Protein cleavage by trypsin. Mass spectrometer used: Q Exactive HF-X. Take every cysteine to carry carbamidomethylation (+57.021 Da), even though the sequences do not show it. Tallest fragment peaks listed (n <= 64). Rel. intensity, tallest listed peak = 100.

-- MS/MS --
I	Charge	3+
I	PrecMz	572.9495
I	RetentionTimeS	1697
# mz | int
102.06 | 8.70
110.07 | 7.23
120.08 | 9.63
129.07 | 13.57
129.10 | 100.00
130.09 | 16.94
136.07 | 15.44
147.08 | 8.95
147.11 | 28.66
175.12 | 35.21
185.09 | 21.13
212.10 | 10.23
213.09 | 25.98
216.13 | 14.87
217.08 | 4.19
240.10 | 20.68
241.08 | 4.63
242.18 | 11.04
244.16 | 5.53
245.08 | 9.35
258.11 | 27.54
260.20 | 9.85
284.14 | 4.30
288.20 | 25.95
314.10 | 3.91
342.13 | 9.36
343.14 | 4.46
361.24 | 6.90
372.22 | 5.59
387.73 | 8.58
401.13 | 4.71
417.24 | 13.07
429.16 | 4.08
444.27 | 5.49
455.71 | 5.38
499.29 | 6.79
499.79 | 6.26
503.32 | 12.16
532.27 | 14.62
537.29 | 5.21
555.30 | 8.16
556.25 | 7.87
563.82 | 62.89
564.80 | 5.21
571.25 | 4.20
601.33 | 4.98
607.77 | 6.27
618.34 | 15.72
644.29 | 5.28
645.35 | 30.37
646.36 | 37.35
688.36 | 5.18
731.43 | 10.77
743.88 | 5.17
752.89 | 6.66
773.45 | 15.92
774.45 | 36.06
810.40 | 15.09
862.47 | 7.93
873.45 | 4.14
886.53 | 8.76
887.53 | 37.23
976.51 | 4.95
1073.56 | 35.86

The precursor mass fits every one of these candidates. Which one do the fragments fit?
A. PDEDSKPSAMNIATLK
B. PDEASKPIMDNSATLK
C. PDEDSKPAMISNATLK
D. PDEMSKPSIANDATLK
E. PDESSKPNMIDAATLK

E

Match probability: 99%
Interpreted peaks:
- 147.11: y1
- 260.20: y2
- 361.24: y3
- 503.32: y5
- 618.34: y6
- 731.43: y7
- 862.47: y8
- 976.51: y9
- 1073.56: y10
- 537.29: y10^2
- 601.33: y11^2
- 688.36: y13^2
- 752.89: y14^2
- 810.40: y15^2
- 213.09: b2
- 342.13: b3
- 429.16: b4
- 644.29: b6
- 607.77: b11^2
- 129.10: y1-H2O
- 130.09: y1-NH3
- 242.18: y2-H2O
- 743.88: y14-H2O^2
- 185.09: a2
- 258.11: internal DAA
- 343.14: internal PNM
- 571.25: internal PNMID
- 102.06: E immonium